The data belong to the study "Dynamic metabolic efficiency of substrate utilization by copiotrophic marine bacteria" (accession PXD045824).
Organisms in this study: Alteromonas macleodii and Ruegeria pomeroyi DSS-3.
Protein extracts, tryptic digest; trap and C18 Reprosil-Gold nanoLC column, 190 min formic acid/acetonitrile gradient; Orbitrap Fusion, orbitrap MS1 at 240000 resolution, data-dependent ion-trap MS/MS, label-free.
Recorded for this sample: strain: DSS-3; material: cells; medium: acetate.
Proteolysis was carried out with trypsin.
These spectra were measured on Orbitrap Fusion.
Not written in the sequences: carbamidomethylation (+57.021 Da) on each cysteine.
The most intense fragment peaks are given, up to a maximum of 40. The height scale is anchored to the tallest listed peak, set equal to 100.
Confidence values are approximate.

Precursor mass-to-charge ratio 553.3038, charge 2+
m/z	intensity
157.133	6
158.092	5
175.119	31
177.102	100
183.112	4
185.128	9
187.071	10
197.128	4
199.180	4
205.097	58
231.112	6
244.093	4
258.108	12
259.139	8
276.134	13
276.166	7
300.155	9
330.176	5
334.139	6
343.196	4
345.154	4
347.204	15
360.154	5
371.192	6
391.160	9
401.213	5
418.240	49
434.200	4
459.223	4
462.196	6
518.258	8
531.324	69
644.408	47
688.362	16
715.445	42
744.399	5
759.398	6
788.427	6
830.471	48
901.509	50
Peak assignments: 175.119 -> y1 | 276.166 -> y2 | 347.204 -> y3 | 418.240 -> y4 | 531.324 -> y5 | 644.408 -> y6 | 715.445 -> y7 | 830.471 -> y8 | 901.509 -> y9 | 205.097 -> b2 | 276.134 -> b3 | 391.160 -> b4 | 462.196 -> b5 | 688.362 -> b7 | 759.398 -> b8 | 158.092 -> y1-NH3 | 259.139 -> y2-NH3 | 330.176 -> y3-NH3 | 401.213 -> y4-NH3 | 177.102 -> a2 | 434.200 -> a5 | 157.133 -> internal-AL-CO | 185.128 -> internal-AL | 187.071 -> internal-AD | 258.108 -> internal-ADA | 300.155 -> internal-DAL | 334.139 -> internal-FAD | 371.192 -> internal-ADAL
Proposed peptide: GFADALIAATR - near certain
Chemical formula: C49H80N14O15
Protein match: Indole-3-glycerol phosphate synthase (trpC, Q5LRH7)
Species: Ruegeria pomeroyi
Neutral mass: 1104.593 Da